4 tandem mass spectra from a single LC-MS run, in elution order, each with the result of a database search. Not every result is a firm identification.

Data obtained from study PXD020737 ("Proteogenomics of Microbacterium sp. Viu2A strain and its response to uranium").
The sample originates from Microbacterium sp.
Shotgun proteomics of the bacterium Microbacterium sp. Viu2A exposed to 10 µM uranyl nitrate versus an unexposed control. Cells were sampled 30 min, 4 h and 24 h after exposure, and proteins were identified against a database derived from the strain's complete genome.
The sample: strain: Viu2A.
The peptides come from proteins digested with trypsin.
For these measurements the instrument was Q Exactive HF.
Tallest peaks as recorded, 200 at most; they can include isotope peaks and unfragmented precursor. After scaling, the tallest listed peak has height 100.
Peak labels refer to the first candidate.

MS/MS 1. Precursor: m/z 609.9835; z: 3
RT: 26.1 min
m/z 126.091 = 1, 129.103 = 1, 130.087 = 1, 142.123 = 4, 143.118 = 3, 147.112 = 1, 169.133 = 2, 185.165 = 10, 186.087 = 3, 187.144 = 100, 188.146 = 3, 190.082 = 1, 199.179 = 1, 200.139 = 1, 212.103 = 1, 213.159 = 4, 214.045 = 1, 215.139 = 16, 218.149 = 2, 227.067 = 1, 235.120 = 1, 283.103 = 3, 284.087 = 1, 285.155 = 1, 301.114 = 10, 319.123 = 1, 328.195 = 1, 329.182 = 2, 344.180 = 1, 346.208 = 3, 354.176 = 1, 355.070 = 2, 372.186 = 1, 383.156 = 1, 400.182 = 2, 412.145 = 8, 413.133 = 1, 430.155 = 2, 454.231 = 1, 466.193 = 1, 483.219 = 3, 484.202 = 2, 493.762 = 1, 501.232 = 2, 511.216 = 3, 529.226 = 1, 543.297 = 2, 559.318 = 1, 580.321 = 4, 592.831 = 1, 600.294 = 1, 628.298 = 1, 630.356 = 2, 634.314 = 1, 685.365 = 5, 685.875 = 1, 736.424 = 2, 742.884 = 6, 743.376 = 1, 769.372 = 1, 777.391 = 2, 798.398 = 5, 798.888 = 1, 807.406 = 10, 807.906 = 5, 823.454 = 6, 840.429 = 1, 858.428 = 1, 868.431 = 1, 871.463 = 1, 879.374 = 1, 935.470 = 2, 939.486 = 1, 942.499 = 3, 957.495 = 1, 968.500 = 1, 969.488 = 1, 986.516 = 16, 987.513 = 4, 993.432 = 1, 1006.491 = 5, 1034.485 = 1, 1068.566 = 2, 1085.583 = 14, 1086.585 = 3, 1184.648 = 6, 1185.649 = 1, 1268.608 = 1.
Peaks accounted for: no assignments
Putative peptide: not identified

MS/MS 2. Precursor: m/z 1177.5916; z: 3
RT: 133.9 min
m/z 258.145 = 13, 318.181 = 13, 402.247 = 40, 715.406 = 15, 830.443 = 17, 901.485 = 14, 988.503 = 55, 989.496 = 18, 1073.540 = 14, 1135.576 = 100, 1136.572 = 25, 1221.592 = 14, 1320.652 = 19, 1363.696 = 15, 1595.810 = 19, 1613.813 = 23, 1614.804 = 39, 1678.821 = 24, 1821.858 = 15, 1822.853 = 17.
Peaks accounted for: no assignments
Putative peptide: not identified
Some peaks fit a peptide that may have been co-isolated: DLYEKPNNVFVAGFIGSPAM(ox)NLFSADLAEGGIR (3+, m/z 1176.92): y4 402.247, y7 715.406, y8 830.443, y10 988.503, y11 1135.576

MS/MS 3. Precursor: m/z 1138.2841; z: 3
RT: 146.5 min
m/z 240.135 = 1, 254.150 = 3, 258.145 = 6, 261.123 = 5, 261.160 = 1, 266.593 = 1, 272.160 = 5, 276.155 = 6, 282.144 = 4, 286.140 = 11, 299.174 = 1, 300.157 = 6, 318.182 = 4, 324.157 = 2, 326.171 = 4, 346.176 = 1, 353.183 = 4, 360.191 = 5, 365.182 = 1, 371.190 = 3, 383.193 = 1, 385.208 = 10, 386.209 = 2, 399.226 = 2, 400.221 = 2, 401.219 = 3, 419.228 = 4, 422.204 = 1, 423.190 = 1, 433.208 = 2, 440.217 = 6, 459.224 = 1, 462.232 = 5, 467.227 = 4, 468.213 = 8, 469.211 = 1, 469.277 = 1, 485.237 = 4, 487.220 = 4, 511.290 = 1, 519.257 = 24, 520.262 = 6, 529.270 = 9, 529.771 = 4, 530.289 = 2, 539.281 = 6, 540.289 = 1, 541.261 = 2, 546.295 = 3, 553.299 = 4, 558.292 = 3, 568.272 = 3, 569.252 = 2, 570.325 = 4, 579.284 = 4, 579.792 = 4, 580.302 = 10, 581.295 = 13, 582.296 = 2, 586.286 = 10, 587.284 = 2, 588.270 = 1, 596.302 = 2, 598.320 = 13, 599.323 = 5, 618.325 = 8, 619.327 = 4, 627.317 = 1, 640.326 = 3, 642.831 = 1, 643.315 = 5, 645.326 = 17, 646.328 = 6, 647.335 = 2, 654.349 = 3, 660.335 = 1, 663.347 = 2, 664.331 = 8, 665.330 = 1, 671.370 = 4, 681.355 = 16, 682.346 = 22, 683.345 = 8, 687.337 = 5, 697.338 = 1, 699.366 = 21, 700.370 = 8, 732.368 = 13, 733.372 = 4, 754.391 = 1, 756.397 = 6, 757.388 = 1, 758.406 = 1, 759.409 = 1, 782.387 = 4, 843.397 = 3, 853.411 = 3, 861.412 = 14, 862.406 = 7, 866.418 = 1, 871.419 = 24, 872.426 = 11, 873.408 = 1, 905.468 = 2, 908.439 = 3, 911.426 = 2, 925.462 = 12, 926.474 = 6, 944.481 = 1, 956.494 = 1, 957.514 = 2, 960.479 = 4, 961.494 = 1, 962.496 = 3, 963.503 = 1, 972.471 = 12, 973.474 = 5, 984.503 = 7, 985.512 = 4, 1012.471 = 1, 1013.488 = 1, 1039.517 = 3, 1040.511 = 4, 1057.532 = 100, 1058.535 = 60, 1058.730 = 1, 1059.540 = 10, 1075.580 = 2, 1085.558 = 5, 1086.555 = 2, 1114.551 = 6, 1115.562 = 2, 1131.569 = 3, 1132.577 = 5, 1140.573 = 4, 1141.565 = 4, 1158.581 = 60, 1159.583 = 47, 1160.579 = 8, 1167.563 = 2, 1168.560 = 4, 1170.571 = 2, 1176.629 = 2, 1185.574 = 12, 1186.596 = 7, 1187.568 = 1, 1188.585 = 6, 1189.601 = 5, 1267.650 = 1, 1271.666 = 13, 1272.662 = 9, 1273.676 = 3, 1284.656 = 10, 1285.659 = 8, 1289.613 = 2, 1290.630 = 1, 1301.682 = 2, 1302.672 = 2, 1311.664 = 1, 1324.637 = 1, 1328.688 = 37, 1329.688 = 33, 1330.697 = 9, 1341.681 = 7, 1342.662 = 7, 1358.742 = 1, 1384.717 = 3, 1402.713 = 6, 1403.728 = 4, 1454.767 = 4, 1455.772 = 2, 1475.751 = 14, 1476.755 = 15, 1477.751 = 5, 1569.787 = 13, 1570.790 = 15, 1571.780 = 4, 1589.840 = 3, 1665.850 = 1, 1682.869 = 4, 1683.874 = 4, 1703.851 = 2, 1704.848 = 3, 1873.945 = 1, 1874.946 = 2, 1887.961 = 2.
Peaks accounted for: no assignments
Putative peptide: unidentified

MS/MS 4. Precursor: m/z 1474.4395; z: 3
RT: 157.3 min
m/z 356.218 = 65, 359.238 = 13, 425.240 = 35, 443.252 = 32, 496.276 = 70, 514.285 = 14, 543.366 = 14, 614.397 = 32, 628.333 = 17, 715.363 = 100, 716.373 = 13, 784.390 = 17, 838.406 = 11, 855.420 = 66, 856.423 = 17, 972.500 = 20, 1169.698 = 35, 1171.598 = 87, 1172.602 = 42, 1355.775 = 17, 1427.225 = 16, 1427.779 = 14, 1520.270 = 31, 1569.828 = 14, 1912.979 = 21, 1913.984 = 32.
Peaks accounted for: no assignments
Putative peptide: no reliable match